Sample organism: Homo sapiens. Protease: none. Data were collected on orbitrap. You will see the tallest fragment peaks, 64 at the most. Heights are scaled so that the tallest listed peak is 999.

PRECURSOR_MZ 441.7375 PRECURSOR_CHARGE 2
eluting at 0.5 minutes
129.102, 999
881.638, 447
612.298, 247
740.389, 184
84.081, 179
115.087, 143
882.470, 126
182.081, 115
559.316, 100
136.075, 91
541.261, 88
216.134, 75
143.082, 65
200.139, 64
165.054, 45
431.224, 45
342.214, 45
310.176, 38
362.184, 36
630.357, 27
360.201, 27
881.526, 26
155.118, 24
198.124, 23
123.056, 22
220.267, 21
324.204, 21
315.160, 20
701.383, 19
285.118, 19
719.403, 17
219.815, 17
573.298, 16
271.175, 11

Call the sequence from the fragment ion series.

Precursor record: m/z 441.7375 | charge 2+ | neutral mass 881.460 Da.

y ladder from the C-terminus, baseline water + proton = 19.018:
y1 182.081: +163.063 = Y
y2 310.176: +128.095 = K
y(n) 541.261: +231.085 = a gap consistent with C + K, or C + Q
y(n) 612.298: +71.037 = A
y(n) 740.389: +128.091 = K
What remains between the final y ion and the whole peptide (MH+)? 142.08 = a mass that would fit A + A

The b ladder begins at 1.007 (a proton) and is read from the N-terminus:
b2 143.082: +142.075 = a mass that would fit A + A
b3 271.175: +128.093 = K
b4 342.214: +71.039 = A
b(n) 573.298: +231.084 = a gap consistent with C + Q
What is left from the last b ion to MH+ less water: 291.16 = a gap consistent with K + Y

Putting the steps together: [gap 142.075]KA[gap 231.084]KY. This is not a full sequence.

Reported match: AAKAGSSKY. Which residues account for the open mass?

Gap 142.075 -> AA (142.074)
Gap 231.084 -> GSS (231.086)
The peptide's calculated mass is 881.461 Da.

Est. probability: 99%
Peak annotations: 182.081 = y1 | 310.176 = y2 | 541.261 = y5 | 612.298 = y6 | 740.389 = y7 | 143.082 = b2 | 271.175 = b3 | 342.214 = b4 | 573.298 = b7 | 362.184 = y7-NH3++ | 324.204 = b4-H2O | 115.087 = a2 | 882.470 = precursor | 84.081 = imm K-NH3 | 136.075 = imm Y